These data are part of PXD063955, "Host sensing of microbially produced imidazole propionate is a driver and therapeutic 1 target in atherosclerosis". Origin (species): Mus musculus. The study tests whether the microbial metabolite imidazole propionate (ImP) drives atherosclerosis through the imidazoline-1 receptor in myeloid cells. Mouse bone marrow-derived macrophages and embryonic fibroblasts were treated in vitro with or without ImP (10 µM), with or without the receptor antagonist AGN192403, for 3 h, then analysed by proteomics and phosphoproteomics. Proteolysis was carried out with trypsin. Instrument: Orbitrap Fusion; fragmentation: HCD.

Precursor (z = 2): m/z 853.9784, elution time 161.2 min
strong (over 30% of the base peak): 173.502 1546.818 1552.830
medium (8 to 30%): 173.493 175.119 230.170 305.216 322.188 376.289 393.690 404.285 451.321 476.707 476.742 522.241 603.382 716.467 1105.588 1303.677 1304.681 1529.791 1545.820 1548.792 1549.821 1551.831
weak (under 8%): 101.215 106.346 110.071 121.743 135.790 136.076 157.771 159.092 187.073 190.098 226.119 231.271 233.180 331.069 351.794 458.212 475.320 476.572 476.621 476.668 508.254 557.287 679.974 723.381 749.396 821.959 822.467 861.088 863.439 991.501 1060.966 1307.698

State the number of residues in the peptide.
It contains 13 residues.

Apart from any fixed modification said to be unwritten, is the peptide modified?
Yep: a TMTpro tag on the N-terminus.

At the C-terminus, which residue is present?
Arginine, i.e. R.

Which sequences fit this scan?
(+304.21)-VAQIQNAGLGEFR
Estimated confidence: almost certain, 99%
Lower-ranked matches: nothing close

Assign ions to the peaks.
[(175.119, "y1"), (305.216, "cleaved tag"), (322.188, "y2"), (376.289, "a1"), (404.285, "b1"), (475.320, "b2"), (508.254, "y4"), (603.382, "b3"), (716.467, "b4"), (749.396, "y7"), (863.439, "y8"), (991.501, "y9"), (1303.677, "y12"), (1304.681, "y12 isotope")]